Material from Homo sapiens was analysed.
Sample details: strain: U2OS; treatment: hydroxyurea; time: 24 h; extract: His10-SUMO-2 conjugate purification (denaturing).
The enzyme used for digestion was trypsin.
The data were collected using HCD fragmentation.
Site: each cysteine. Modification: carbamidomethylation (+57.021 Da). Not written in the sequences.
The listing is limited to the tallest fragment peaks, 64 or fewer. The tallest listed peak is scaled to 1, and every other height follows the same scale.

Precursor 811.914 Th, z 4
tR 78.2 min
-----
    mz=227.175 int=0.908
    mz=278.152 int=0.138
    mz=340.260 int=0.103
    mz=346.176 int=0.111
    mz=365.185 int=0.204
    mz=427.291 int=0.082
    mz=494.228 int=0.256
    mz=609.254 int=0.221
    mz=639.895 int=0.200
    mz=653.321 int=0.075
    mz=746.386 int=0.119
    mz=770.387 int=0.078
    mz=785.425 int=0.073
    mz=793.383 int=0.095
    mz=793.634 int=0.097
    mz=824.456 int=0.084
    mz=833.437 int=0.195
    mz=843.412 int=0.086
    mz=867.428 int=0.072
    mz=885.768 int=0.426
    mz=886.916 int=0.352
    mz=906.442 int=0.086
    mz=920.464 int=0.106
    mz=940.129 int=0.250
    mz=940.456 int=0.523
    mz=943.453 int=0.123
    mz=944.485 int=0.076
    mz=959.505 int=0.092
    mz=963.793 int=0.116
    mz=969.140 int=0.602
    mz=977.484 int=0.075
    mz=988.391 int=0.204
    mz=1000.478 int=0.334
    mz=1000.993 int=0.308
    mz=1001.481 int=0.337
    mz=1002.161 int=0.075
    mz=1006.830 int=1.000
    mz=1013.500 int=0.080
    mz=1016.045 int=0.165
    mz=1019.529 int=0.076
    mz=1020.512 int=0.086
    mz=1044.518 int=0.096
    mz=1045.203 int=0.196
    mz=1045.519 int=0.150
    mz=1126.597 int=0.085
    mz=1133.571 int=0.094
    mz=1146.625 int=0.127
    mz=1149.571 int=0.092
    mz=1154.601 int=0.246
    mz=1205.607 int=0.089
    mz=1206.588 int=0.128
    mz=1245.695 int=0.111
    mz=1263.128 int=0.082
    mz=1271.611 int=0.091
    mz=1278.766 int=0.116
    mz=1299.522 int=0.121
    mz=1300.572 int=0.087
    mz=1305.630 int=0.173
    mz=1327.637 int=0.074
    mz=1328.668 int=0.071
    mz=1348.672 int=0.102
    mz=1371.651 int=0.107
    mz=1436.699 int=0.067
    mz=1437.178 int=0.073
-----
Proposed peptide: LLLSYGASRNAVNIFGLRPVDYTDDESMK, 99%
Modifications: none | Formula: C143H226N38O46S | Bond coverage: 14 of 28 | Protein: BRCA1-associated RING domain protein 1 (BARD1, Q99728) | Residues: 512-540 | Species: Homo sapiens | Neutral mass: 3243.627 Da
Annotated peaks:
| m/z | ion |
|---|---|
| 227.175 | b2 |
| 278.152 | y2 |
| 340.260 | b3 |
| 365.185 | y3 |
| 427.291 | b4 |
| 494.228 | y4 |
| 609.254 | y5 |
| 885.768 | y24^3 |
| 886.916 | y15^2 |
| 940.129 | y25^3 |
| 940.456 | y25^3 iso1 |
| 943.453 | y16^2 |
| 969.140 | y26^3 |
| 988.391 | y8 |
| 1000.478 | y17^2 |
| 1006.830 | y27^3 |
| 1044.518 | y28^3 |
| 1146.625 | b11 |
| 1245.695 | b12 |